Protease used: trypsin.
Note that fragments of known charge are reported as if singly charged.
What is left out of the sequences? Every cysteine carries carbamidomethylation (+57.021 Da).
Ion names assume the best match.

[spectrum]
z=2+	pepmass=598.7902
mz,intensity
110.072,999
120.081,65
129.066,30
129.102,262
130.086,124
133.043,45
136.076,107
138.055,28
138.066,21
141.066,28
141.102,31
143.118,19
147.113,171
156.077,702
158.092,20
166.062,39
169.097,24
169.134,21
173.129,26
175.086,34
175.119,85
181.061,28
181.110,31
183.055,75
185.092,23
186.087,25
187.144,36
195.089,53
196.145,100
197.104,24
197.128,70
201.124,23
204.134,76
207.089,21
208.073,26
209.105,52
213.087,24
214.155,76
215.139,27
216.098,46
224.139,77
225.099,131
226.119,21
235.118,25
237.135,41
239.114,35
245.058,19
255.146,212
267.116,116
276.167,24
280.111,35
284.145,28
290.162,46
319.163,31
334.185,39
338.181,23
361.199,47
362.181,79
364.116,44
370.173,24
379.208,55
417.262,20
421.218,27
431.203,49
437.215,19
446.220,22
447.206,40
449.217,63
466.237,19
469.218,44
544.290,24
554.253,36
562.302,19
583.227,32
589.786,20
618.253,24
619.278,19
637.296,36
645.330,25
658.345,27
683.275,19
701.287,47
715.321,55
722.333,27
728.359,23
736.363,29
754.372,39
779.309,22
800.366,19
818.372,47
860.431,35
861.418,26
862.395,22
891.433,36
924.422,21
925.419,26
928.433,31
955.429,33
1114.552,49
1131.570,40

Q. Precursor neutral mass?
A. Neutral mass = 2 × (m/z − 1.00728) = 1195.566 Da.

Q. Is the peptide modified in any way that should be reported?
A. Yes. Mods: oxidation on M7.

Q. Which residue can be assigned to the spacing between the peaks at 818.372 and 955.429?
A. The step is 137.057; histidine (H) has residue mass 137.059 and matches it.

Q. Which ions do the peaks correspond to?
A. 156.077 -> y1 | 255.146 -> y2 | 370.173 -> y3 | 618.253 -> y5 | 818.372 -> y7 | 955.429 -> y8 | 379.208 -> b3 | 466.237 -> b4 | 290.162 -> b5 2+ | 138.066 -> y1-H2O | 237.135 -> y2-H2O | 554.253 -> y5-CH4SO | 754.372 -> y7-CH4SO | 800.366 -> y7-H2O | 891.433 -> y8-CH4SO | 469.218 -> y8-H2O 2+ | 224.139 -> b2-H2O | 361.199 -> b3-H2O | 362.181 -> b3-NH3 | 449.217 -> b4-NH3 | 562.302 -> b5-NH3 | 924.422 -> b8-H2O | 925.419 -> b8-NH3 | 214.155 -> a2 | 589.786 -> precursor-H2O 2+ | 173.129 -> int(SI-CO) | 187.144 -> int(IT-CO) | 197.104 -> int(HS-CO) | 197.128 -> int(IT-H2O) | 201.124 -> int(SI) | 207.089 -> int(HS-H2O) | 215.139 -> int(IT) | 225.099 -> int(HS) | 338.181 -> int(LHS) | 364.116 -> int(TM(ox)D) | 110.072 -> imm. H

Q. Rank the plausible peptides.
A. QLHSITM(ox)DVH
Confidence: high

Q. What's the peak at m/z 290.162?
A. m/z 290.162 represents b5 2+, namely the first 5 residues (QLHSI), charge 2+.

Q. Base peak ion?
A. m/z 110.072 is assigned as imm. H, that is, the immonium ion of histidine.